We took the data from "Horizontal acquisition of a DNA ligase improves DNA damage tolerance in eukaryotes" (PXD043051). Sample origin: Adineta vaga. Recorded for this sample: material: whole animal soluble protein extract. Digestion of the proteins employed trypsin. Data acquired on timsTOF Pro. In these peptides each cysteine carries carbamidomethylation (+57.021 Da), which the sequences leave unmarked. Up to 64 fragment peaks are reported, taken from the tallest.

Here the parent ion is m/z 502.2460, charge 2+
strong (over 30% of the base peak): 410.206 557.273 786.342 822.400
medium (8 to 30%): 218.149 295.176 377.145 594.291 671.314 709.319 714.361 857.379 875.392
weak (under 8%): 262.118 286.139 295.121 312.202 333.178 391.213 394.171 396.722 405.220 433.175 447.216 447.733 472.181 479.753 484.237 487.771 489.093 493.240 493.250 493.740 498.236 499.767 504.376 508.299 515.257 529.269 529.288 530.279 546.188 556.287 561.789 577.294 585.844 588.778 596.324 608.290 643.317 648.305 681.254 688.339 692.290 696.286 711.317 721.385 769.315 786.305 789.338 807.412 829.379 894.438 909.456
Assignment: unidentified